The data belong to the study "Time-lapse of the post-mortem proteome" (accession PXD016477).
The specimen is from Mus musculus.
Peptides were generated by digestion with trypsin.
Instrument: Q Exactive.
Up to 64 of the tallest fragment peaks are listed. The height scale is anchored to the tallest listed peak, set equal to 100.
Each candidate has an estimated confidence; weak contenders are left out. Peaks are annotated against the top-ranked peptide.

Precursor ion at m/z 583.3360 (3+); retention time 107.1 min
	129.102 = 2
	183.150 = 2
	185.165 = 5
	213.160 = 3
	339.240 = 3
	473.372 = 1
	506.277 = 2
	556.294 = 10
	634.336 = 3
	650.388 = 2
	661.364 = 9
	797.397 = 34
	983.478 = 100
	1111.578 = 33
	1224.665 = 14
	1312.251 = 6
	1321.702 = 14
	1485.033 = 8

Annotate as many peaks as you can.
mz,ion
506.277,y4
634.336,y5 +Q
797.397,y6 +Y
983.478,y7 +W
1111.578,y8 +K
556.294,y8^2
1224.665,y9 +L
1321.702,y10 +P
661.364,y10^2
213.160,b2 +LV
185.165,a2
339.240,internal PLK

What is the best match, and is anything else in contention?
LVLTPLKWYQSMIR [99%]

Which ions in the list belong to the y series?
y4, y5, y6, y7, y8, y9 and y10.

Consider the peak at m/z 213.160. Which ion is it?
The ion observed at m/z 213.160 is b2. It represents the first 2 residues (LV), charge 1+.

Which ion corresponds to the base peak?
At m/z 983.478: y7, corresponding to the last 7 residues (WYQSMIR), charge 1+.

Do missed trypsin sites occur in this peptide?
Missed cleavages: 1; C-terminal to K7.